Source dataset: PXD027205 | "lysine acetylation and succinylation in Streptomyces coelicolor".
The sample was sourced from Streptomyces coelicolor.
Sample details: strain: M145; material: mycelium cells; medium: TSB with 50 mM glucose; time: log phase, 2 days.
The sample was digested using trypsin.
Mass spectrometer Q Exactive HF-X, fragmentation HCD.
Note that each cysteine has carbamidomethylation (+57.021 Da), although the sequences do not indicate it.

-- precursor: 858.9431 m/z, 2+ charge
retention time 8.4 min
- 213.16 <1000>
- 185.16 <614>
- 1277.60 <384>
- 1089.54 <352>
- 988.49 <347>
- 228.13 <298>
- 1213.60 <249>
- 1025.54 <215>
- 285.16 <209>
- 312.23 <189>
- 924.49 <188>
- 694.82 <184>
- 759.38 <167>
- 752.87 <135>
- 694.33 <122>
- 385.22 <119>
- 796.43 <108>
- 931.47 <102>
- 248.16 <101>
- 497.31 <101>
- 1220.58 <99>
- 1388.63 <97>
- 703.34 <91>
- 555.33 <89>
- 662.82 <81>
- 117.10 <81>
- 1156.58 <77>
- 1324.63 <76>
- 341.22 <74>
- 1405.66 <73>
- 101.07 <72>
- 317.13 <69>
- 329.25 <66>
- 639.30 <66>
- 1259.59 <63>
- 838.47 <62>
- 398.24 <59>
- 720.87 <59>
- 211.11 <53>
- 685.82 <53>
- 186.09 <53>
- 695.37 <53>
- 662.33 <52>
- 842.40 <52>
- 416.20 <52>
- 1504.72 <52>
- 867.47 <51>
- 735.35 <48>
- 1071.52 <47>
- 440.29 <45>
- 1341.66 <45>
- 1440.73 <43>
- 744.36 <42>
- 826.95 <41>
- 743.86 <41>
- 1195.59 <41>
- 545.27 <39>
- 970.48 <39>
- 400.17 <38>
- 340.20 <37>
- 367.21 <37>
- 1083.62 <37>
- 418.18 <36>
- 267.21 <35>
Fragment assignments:
248.16,y2
385.22,y3
555.33,y4
759.38,y6
931.47,y8
988.49,y9
1089.54,y10
545.27,y10++
1220.58,y11
1277.60,y12
639.30,y12++
1405.66,y13
703.34,y13++
1504.72,y14
752.87,y14++
213.16,b2
312.23,b3
440.29,b4
497.31,b5
367.21,y3-H2O
796.43,y7-CH4SO
867.47,y8-CH4SO
924.49,y9-CH4SO
970.48,y9-H2O
1025.54,y10-CH4SO
1071.52,y10-H2O
1156.58,y11-CH4SO
1213.60,y12-CH4SO
1259.59,y12-H2O
1341.66,y13-CH4SO
1388.63,y13-NH3
694.33,y13-H2O++
694.82,y13-NH3++
1440.73,y14-CH4SO
720.87,y14-CH4SO++
743.86,y14-H2O++
744.36,y14-NH3++
185.16,a2
826.95,precursor-CH4SO++
186.09,internal-QG
228.13,internal-VQ
285.16,internal-VQG
317.13,internal-QGM
341.22,internal-IVQ
398.24,internal-IVQG
416.20,internal-VQGM
418.18,internal-QGMT
101.07,imm(Q)
Proposed peptide: VIVQGMTGATGM(+15.99)K(+42.01)HTK
Conf.: 0.99
PTMs: oxidation on M12 and acetylation on K13; Calculated monoisotopic mass: 1715.8699 Da; Matched intensity: 89%; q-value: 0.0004; Taxon: Streptomyces coelicolor; Precursor neutral mass: 1715.872 Da